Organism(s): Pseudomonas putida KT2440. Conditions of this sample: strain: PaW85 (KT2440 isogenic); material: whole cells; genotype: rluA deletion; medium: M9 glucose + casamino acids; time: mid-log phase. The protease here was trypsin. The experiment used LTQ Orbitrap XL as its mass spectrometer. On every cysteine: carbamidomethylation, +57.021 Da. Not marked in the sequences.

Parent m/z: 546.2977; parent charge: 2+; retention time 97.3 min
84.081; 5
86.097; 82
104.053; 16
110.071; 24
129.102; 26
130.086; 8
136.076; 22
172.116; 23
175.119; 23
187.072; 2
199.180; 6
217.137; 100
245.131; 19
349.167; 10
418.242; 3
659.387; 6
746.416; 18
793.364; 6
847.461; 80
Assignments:
| m/z | ion |
|---|---|
| 86.097 | imm. L/I |
| 104.053 | imm. M |
| 175.119 | y1 |
| 217.137 | a2 |
| 245.131 | b2 |
| 418.242 | y4 |
| 659.387 | y6 |
| 746.416 | y7 |
| 847.461 | y8 |
Interpretation: MITSLQVGSR 99%
Modifications: none
Error: +0.3 ppm
Matched intensity: 72%
Cleavages seen: 5 of 9
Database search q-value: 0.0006
From protein: Methyl-accepting chemotaxis protein McpA (mcpA, Q88KP1)
Neutral mass: 1090.581 Da